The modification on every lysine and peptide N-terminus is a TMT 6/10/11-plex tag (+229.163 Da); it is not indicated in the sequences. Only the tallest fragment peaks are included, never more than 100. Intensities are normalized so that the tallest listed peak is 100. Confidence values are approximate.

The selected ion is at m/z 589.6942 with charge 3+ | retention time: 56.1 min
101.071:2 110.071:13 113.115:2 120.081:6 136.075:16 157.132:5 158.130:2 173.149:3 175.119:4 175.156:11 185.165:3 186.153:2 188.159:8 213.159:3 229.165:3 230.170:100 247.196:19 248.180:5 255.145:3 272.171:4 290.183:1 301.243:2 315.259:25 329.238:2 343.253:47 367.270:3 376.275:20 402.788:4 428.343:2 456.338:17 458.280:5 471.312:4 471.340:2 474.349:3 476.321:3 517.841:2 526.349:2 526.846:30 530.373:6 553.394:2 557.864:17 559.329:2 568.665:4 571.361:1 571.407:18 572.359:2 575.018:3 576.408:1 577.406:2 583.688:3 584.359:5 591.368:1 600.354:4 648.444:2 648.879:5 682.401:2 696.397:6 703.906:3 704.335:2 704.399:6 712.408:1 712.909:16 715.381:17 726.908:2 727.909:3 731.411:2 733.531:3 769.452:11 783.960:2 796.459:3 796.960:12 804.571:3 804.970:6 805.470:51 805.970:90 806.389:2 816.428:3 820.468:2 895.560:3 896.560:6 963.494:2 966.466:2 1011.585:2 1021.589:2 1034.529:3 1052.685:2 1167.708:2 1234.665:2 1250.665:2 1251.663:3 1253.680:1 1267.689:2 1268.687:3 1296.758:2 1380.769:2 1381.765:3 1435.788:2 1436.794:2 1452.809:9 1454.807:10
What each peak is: y1 +K = 376.275, y2 +K = 733.531, y2++ = 367.270, y3 +A = 804.571, y3++ = 402.788, y4++ +F = 476.321, y5 +T = 1052.685, y5++ = 526.846, y6 +D = 1167.708, y6++ = 584.359, y7 +E = 1296.758, y7++ = 648.879, y8++ +Q = 712.909, b1 +I = 343.253, b2 +Q = 471.312, b3 +E = 600.354, b4 +D = 715.381, b5 +T = 816.428, b6 +F = 963.494, b7 +A = 1034.529, b8++ +K = 696.397, y5-H2O++ = 517.841, y8-H2O++ = 703.906, y8-NH3++ = 704.399, a1 = 315.259, a3 = 572.359, precursor-H2O+++ = 583.688, imm Q = 101.071, imm F = 120.081, cleaved tag = 230.170
Top candidate: IQEDTFAKK [almost certain, 99%]
Modified residues: only the fixed ones
Share of listed intensity explained: 43%
Bond coverage: 8 of 8
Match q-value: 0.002
Protein match: PRE-binding protein (PF3D7_1011800, Q8IJS7)
Protein positions: 901-909
Organism: Plasmodium falciparum
Measured neutral mass: 1766.061 Da

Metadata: The sample under study is from Plasmodium falciparum. Recorded for this sample: material: schizont-infected erythrocytes; genotype: PfAIP-2xFKBP-GFP with mCherry-FRB-BirA* ligase; extract: streptavidin enrichment of biotinylated proteins; method: TMT labelling, nanoLC-MS/MS Q Exactive Plus, positive DDA; mixed samples: rapalog-treated and untreated. Cleaved with trypsin.